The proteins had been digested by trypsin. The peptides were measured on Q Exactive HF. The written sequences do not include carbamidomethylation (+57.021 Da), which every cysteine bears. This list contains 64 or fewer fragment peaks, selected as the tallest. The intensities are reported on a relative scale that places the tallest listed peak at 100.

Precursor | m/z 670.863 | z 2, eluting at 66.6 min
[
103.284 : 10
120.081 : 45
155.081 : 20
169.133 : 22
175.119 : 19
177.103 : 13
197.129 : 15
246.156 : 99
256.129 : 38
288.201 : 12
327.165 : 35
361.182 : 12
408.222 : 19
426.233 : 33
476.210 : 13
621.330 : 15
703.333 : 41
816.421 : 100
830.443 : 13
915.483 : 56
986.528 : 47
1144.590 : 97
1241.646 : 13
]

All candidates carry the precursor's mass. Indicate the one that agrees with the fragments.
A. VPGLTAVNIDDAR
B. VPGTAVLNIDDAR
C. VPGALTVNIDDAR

Final answer: B, VPGTAVLNIDDAR.

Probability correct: 0.99
Explained peaks: y1+ = 175.119, y2+ = 246.156, y3+ = 361.182, y4+ = 476.210, y6+ = 703.333, y7+ = 816.421, y8+ = 915.483, y9+ = 986.528, y11+ = 1144.590, y12+ = 1241.646, y12++ = 621.330, b2+ = 197.129, b5+ = 426.233, b5-H2O+ = 408.222, a2+ = 169.133, internal-PG = 155.081, internal-PGT = 256.129, internal-PGTA = 327.165